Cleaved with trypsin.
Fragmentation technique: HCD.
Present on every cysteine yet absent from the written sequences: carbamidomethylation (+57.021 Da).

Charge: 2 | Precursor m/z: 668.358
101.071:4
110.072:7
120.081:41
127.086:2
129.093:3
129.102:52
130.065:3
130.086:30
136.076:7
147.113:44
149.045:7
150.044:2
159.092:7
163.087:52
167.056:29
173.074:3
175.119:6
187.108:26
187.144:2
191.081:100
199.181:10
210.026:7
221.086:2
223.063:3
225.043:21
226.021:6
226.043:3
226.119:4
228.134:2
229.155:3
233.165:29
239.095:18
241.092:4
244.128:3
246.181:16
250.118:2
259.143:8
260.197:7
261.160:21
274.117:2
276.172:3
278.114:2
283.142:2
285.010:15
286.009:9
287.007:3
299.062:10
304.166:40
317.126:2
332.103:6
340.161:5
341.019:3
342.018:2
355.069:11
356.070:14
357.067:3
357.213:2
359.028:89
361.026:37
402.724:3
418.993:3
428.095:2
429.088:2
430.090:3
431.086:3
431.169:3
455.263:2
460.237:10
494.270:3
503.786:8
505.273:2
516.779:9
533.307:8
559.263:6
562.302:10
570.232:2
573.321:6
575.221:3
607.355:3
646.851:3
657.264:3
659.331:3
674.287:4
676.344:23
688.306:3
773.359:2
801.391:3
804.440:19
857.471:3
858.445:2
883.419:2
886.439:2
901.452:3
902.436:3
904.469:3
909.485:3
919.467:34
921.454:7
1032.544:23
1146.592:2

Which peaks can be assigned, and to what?
120.081 imm F | 129.102 y1-H2O | 130.086 y1-NH3 | 147.113 y1 | 163.087 a1 | 191.081 b1 | 229.155 y2-NH3 | 244.128 internal DK | 246.181 y2 | 276.172 a2 | 304.166 b2 | 317.126 internal GCV | 332.103 internal NGC | 357.213 internal IDK | 402.724 y7++ | 431.169 internal NGCV | 460.237 y8++ | 516.779 y9++ | 562.302 y5 | 573.321 y10++ | 676.344 y6 | 804.440 y7 | 901.452 y8-H2O | 902.436 y8-NH3 | 919.467 y8 | 1032.544 y9

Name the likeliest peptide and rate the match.
(+43.01)-FLIDKNGCVVK (confidence 99%)

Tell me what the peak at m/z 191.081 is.
Ion: b1. m/z: 191.081. Corresponds to the first residue (F), charge 1+.

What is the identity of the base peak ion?
mz=191.081; ion=b1; description=the first residue (F), charge 1+

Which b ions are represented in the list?
b1 and b2.